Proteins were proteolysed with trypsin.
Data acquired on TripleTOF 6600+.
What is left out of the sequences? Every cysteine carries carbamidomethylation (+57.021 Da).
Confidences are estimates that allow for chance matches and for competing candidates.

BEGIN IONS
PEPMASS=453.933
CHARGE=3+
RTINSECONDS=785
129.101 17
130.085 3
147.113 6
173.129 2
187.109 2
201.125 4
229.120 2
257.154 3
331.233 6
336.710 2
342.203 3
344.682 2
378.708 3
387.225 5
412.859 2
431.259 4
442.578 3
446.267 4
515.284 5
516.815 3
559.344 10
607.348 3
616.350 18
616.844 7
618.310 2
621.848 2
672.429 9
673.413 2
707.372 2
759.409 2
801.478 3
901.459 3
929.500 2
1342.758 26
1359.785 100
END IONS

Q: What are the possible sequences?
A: KSSKQELLDLAK
Certainty: 99%

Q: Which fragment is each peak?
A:
- precursor, 1359.785
- y11 2+, 616.350
- y1-H2O, 129.101
- y5, 559.344
- y6, 672.429
- y1, 147.113
- y3, 331.233
- b9 2+, 515.284
- y4, 446.267
- b4, 431.259
- y2-NH3, 201.125
- internal LLD, 342.203
- y7, 801.478
- y1-NH3, 130.085
- b11 2+, 607.348
- b6 2+, 344.682

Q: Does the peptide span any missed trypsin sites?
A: 2, C-terminal to K1 and K4.

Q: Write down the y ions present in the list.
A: y1, y3, y4, y5, y6, y7 and y11.